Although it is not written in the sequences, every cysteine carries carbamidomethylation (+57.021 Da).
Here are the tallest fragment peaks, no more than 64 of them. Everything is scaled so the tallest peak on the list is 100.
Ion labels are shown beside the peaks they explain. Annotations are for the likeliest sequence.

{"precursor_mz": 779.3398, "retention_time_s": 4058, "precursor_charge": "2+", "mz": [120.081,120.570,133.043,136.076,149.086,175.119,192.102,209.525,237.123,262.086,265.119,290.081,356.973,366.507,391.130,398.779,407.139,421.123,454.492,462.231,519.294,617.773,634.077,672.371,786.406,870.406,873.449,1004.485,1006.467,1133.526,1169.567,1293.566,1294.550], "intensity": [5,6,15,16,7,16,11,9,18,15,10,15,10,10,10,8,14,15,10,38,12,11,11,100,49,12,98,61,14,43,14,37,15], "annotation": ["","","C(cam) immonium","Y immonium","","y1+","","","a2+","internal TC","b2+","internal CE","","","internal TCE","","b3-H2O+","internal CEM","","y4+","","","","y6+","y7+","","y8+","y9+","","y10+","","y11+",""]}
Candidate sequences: {"YTCEMSNPLGTER": "confident, 99%"}
Molecular formula: C63H100N18O24S2
Theoretical neutral mass: 1556.6599 Da
Bond coverage: 8 of 12
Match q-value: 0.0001
Source protein: Leucine-rich repeats and immunoglobulin-like domains protein 1 (Lrig1, P70193)
Residues: 763-775
Protein's organism: Mus musculus
Order not shown by the fragments: Y1-T2, P8-L9, G10-E12

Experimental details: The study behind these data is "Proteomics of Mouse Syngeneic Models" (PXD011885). Sample: Mus musculus. Experimental condition: strain: 4T1; tumor type: breast cancer; extract: membrane-enriched fraction. Digestion enzyme: trypsin. For these measurements the instrument was Q Exactive and fragmentation was done by HCD.